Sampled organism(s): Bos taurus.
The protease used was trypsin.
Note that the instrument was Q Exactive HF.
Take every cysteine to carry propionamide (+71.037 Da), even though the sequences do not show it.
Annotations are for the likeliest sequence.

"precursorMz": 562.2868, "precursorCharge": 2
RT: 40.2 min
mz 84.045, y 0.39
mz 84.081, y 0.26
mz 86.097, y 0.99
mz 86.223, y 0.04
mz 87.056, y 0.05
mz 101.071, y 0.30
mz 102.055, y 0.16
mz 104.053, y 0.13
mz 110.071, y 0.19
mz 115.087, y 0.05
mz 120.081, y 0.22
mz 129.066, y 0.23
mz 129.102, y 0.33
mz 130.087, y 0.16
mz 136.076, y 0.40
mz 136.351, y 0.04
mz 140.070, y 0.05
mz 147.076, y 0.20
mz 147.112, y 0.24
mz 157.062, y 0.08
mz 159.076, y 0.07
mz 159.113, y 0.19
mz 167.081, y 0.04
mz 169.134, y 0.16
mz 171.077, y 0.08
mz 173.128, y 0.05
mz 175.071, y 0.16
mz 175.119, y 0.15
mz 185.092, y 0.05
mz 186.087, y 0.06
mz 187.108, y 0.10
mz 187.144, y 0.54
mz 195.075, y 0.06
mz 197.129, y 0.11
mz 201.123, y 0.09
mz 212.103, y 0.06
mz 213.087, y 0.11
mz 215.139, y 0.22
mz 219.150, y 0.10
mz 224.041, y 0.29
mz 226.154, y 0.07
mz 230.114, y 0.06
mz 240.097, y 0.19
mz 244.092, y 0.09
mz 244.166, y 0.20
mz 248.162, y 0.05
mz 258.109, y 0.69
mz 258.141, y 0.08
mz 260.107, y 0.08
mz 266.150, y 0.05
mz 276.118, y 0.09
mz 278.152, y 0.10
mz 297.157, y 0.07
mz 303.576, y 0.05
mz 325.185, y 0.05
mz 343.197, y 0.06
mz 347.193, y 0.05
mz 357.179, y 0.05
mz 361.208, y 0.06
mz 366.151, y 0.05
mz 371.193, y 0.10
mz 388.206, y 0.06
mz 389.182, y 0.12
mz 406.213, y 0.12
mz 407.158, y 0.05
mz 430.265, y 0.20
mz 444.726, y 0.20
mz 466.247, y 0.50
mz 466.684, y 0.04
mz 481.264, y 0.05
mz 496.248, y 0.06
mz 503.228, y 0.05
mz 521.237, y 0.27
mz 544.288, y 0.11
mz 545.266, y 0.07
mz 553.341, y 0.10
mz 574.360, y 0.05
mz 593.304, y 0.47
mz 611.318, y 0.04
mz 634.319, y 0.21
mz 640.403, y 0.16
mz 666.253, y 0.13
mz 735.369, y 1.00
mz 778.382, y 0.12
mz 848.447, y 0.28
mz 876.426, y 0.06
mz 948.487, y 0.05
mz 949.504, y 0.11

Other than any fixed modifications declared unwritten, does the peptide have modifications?
No, none.

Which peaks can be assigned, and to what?
- y6, 735.37
- immonium L/I, 86.10
- b3-H2O, 258.11
- y8-H2O^2, 466.25
- immonium Q-NH3, 84.05
- y1-H2O, 129.10
- immonium Q, 101.07
- y7, 848.45
- y4, 521.24
- immonium K-NH3, 84.08
- y1, 147.11
- y5, 634.32
- a2, 147.08
- b2, 175.07
- y1-NH3, 130.09
- immonium M, 104.05
- y3-NH3, 389.18
- y3, 406.21
- y8, 949.50
- y2, 278.15
- b4-H2O, 371.19
- b3, 276.12
- b2-H2O, 157.06
- y4-H2O, 503.23
- internal LDQ, 357.18

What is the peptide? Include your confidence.
SSTITLDQMK
Confidence: 99%
Likely interfering peptide: MQQYDLQGQPYGTR [z=3] - y1 175.12, b2 260.11, y4 496.25, y5 593.30, b5 666.25, y7 778.38